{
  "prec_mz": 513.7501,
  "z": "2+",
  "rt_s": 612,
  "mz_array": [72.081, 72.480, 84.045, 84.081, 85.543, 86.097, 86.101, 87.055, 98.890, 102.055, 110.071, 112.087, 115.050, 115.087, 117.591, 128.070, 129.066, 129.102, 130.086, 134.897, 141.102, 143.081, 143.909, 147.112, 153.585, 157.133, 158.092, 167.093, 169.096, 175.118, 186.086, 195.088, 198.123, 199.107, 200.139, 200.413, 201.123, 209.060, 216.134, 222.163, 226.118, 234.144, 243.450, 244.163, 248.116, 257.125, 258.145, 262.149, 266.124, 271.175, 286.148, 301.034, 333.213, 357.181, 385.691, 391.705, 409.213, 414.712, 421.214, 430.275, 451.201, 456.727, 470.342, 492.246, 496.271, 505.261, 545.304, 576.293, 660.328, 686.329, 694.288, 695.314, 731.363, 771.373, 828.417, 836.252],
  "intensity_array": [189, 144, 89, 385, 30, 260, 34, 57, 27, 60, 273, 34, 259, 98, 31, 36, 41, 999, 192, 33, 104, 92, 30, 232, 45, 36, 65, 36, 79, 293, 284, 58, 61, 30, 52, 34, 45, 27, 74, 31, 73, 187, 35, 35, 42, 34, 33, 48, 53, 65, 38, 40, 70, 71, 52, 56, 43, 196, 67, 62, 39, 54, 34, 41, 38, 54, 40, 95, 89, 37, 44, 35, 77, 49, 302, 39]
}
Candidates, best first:
- [Carbamyl]-AAAGHAGDVSK [highly likely]
Chemical formula: C41H67N15O16
Precursor mass error: -3.3 ppm
Explained intensity: 52%
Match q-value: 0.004
Protein: Putative Tol-Pal system protein YbgF (Modular protein) (NITMOv2_3694, A0A0K2GGL8)
Measured neutral mass: 1025.486 Da
Order taken from the database: G7-D8
Assigned peaks: 147.112: y1 | 234.144: y2 | 333.213: y3 | 505.261: y5 | 576.293: y6 | 357.181: y7(2+) | 385.691: y8(2+) | 421.214: y9(2+) | 456.727: y10(2+) | 115.050: b1 | 186.086: b2 | 257.125: b3 | 451.201: b5 | 694.288: b8 | 129.102: y1-18 | 130.086: y1-17 | 216.134: y2-18 | 87.055: a1 | 158.092: a2 | 266.124: int AGH | 72.081: V immonium | 84.081: K-17 immonium | 110.071: H immonium

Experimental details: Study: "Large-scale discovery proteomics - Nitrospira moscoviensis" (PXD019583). The sample was sourced from Nitrospira moscoviensis. Recorded for this sample: run type: fraction series; strain: M-1; genome: NZ_CP011801.1; material: cells; medium: NOB mineral salts medium with nitrite; setting: membrane bioreactor, steady state; extract: soluble protein fraction, high pH reversed-phase fractionated; fraction: high pH fraction 1. Enzymatic digestion was performed using trypsin. The mass spectrometer used for acquisition was Q Exactive.